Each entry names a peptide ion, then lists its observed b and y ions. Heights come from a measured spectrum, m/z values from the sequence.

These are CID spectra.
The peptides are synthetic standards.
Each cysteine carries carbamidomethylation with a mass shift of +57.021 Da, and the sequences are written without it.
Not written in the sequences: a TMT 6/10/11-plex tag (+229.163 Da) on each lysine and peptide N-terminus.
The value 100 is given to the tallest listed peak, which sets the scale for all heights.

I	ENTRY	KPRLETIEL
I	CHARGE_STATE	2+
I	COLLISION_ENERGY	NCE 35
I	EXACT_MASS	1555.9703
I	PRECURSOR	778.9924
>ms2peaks
1296.840 : 2 <b7>
1082.709 : 1 <b5>
970.557 : 26 <y8>
953.666 : 1 <b4>
840.582 : 1 <b3>
717.403 : 2 <y6>
713.445 : 100 <b8²⁺>
684.481 : 3 <b2>
648.924 : 23 <b7²⁺>
592.382 : 14 <b6²⁺>
587.428 : 26 <b1>
541.858 : 26 <b5²⁺>
477.337 : 1 <b4²⁺>
//

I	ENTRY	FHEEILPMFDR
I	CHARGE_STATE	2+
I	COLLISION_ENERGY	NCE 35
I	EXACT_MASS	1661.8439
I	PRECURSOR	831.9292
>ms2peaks
1488.740 : 52 <b10>
1373.713 : 8 <b9>
1286.620 : 57 <y10>
1226.644 : 6 <b8>
1149.561 : 37 <y9>
1095.604 : 4 <b7>
1020.518 : 62 <y8>
998.551 : 100 <b6>
891.476 : 48 <y7>
885.467 : 60 <b5>
778.392 : 43 <y6>
772.383 : 54 <b4>
744.873 : 22 <b10²⁺>
687.360 : 5 <b9²⁺>
665.308 : 75 <y5>
643.340 : 52 <b3>
613.826 : 4 <b8²⁺>
575.284 : 2 <y9²⁺>
568.255 : 7 <y4>
548.305 : 6 <b7²⁺>
514.298 : 27 <b2>
499.779 : 5 <b6²⁺>
443.237 : 13 <b5²⁺>
437.214 : 7 <y3>
377.239 : 38 <b1>
333.157 : 2 <y5²⁺>
290.146 : 2 <y2>
//

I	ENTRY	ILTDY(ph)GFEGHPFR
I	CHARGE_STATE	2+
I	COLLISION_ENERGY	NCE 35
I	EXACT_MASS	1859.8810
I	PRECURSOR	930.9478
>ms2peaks
1686.777 : 11 <b12>
1518.641 : 32 <y12>
1442.656 : 27 <b10>
1405.557 : 37 <y11>
1305.597 : 16 <b9>
1304.510 : 12 <y10>
1248.575 : 37 <b8>
1189.483 : 93 <y9>
1119.532 : 12 <b7>
972.464 : 7 <b6>
946.453 : 11 <y8>
915.443 : 24 <b5>
889.432 : 29 <y7>
843.892 : 17 <b12²⁺>
770.358 : 4 <b11²⁺>
759.824 : 9 <y12²⁺>
742.363 : 25 <y6>
721.831 : 3 <b10²⁺>
703.282 : 4 <y11²⁺>
672.413 : 100 <b4>
652.758 : 3 <y10²⁺>
613.320 : 80 <y5>
595.245 : 5 <y9²⁺>
557.386 : 22 <b3>
556.299 : 13 <y4>
473.730 : 7 <y8²⁺>
456.338 : 25 <b2>
445.219 : 1 <y7²⁺>
419.240 : 34 <y3>
343.254 : 44 <b1>
322.187 : 2 <y2>
//

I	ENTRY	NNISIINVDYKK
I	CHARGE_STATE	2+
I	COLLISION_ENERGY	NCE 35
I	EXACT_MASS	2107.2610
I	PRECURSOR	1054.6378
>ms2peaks
1765.062 : 8 <y11>
1733.000 : 12 <b11>
1651.019 : 1 <y10>
1537.935 : 38 <y9>
1450.903 : 11 <y8>
1375.742 : 5 <b10>
1337.819 : 49 <y7>
1224.735 : 42 <y6>
1212.679 : 88 <b9>
1110.692 : 11 <y5>
1097.652 : 12 <b8>
1011.624 : 47 <y4>
998.583 : 35 <b7>
896.597 : 100 <y3>
884.540 : 34 <b6>
883.035 : 13 <y11²⁺>
867.004 : 14 <b11²⁺>
826.013 : 3 <y10²⁺>
771.456 : 36 <b5>
769.471 : 7 <y9²⁺>
733.534 : 10 <y2>
725.955 : 2 <y8²⁺>
669.413 : 7 <y7²⁺>
658.372 : 23 <b4>
571.340 : 14 <b3>
458.256 : 13 <b2>
376.276 : 15 <y1>
344.213 : 2 <b1>
//

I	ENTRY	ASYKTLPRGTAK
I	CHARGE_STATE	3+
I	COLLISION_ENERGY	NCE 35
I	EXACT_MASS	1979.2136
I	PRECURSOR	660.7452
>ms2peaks
1122.692 : 14 <b6>
1009.608 : 7 <b5>
908.561 : 7 <b4>
858.536 : 14 <y6>
840.514 : 100 <y11²⁺>
802.980 : 21 <b11²⁺>
796.998 : 14 <y10²⁺>
767.461 : 7 <b10²⁺>
761.483 : 7 <y5>
715.466 : 14 <y9²⁺>
688.427 : 21 <b8²⁺>
610.376 : 14 <b7²⁺>
605.382 : 50 <y4>
561.850 : 93 <b6²⁺>
551.303 : 7 <b3>
548.361 : 21 <y3>
536.837 : 14 <y8²⁺>
505.308 : 29 <b5²⁺>
486.314 : 21 <y7²⁺>
454.784 : 14 <b4²⁺>
447.313 : 21 <y2>
429.772 : 21 <y6²⁺>
388.239 : 7 <b2>
376.276 : 36 <y1>
301.207 : 14 <b1>
//

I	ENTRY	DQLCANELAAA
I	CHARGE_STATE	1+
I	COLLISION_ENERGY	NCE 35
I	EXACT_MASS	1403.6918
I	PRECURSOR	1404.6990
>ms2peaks
1315.651 : 76 <b10>
1244.614 : 100 <b9>
1173.577 : 82 <b8>
1060.493 : 70 <b7>
932.451 : 6 <y9>
931.451 : 25 <b6>
817.408 : 13 <b5>
746.370 : 13 <b4>
586.340 : 9 <b3>
473.256 : 5 <b2>
//

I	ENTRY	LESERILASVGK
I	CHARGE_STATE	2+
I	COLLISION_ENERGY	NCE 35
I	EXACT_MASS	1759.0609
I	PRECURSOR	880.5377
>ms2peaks
1417.821 : 14 <y11>
1384.800 : 52 <b11>
1327.778 : 32 <b10>
1288.779 : 38 <y10>
1228.710 : 15 <b9>
1201.747 : 3 <y9>
1141.678 : 53 <b8>
1072.704 : 52 <y8>
1070.641 : 30 <b7>
957.557 : 13 <b6>
916.603 : 35 <y7>
844.473 : 33 <b5>
803.519 : 100 <y6>
709.414 : 15 <y11²⁺>
692.904 : 12 <b11²⁺>
690.435 : 37 <y5>
688.371 : 47 <b4>
664.393 : 7 <b10²⁺>
644.893 : 96 <y10²⁺>
619.398 : 69 <y4>
614.859 : 6 <b9²⁺>
601.377 : 9 <y9²⁺>
571.343 : 5 <b8²⁺>
559.329 : 7 <b3>
536.856 : 58 <y8²⁺>
535.824 : 5 <b7²⁺>
532.366 : 20 <y3>
472.297 : 51 <b2>
433.297 : 51 <y2>
376.276 : 65 <y1>
343.254 : 14 <b1>
//